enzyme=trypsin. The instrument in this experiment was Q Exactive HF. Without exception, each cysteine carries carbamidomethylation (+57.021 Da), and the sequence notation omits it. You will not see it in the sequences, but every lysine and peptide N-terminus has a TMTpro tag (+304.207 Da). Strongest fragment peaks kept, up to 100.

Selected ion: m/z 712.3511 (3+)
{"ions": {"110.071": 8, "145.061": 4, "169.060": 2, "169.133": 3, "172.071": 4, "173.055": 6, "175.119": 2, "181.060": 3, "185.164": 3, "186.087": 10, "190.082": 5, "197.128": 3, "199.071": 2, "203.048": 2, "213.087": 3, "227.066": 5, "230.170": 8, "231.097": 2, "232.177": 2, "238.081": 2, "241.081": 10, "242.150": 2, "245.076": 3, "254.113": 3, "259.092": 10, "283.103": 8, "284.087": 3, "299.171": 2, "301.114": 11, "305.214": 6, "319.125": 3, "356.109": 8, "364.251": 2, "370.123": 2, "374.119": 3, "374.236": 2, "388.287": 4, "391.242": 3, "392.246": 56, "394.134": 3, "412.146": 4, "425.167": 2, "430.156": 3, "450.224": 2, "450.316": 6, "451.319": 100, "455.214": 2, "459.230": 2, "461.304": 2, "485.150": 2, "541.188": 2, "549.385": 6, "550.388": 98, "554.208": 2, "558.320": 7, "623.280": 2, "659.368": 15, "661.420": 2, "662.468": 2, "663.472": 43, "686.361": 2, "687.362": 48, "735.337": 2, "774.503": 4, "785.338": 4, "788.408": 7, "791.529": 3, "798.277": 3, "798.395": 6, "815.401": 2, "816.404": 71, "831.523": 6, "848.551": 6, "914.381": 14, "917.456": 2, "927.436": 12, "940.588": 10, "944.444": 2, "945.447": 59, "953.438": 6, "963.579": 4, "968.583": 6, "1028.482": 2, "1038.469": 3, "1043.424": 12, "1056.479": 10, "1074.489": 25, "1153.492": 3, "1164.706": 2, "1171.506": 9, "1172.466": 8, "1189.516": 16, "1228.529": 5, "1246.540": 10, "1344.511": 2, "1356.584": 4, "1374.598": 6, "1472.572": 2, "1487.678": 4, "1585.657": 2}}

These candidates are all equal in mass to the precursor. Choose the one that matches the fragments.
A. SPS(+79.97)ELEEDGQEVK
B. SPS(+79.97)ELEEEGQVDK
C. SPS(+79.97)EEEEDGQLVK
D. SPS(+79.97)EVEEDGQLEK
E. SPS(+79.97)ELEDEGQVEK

Option C.

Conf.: 98%
Peak annotations: internal DG-CO (145.061), internal DG (173.055), internal GQ (186.087), internal ED-H2O (227.066), internal EE-CO (231.097), internal EE-H2O (241.081), internal QL (242.150), internal ED (245.076), internal EE (259.092), internal GQL (299.171), internal DGQ (301.114), whole tag (305.214), internal EED-H2O (356.109), a1 (364.251), internal EED (374.119), b1 (392.246), internal EDGQ (430.156), y1 (451.319), a2 (461.304), y2 (550.388), b3-H3PO4 (558.320), y3 (663.472), b4-H3PO4 (687.362), y4-NH3 (774.503), b4 (785.338), y4 (791.529), b5-H3PO4 (816.404), y5-NH3 (831.523), y5 (848.551), b5 (914.381), b6-H3PO4 (945.447), y6 (963.579), b6 (1043.424), b7-H3PO4 (1074.489), b7 (1172.466), b8-H3PO4 (1189.516), b9-H3PO4 (1246.540), b9 (1344.511), b10-H3PO4 (1374.598), b10 (1472.572), b11-H3PO4 (1487.678), b11 (1585.657)